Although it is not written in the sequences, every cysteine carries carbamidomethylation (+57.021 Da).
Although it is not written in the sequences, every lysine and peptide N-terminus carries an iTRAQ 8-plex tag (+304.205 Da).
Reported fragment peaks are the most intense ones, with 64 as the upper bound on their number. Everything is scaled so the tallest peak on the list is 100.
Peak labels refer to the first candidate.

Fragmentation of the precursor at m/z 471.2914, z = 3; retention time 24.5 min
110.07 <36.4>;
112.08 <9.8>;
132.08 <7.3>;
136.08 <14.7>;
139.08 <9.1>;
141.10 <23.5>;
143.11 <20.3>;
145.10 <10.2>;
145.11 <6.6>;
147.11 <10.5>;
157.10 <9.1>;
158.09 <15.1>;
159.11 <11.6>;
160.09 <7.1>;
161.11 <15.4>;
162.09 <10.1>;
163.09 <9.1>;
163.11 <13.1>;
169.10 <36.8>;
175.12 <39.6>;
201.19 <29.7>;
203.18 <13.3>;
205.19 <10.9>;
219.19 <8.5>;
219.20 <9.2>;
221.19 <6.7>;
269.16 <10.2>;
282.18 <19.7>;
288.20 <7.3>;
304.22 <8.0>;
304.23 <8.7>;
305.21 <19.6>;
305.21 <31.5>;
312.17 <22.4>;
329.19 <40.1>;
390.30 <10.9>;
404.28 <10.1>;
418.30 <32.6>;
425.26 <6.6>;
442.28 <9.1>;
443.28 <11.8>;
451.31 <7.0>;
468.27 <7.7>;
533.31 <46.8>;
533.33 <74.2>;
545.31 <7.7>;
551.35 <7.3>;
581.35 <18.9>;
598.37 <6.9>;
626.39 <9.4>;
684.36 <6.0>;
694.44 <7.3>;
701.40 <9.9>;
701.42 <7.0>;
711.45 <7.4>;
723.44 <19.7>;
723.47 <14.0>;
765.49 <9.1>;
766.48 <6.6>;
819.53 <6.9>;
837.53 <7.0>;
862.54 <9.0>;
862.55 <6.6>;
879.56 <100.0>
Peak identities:
158.09,y1-NH3
175.12,y1
282.18,int PAL
305.21,intact tag
312.17,y3-NH3
329.19,y3
390.30,a1
418.30,b1
468.27,y4-NH3
533.33,b2
581.35,y5-NH3
598.37,y5
694.44,y6-NH3
701.42,b4
711.45,y6
862.54,y8-NH3
879.56,y8
Ranking: {"LDPALLRPGR": "35%", "IDPAILRPGR": "35%", "LDPALIRPGR": "20%"}
Leucine and isoleucine cannot be told apart here.
Measured neutral mass: 1410.852 Da

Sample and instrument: This one is from Felis catus. Recorded for this sample: time: 7 days post-infection. Digestion: trypsin. The instrument was TripleTOF 5600.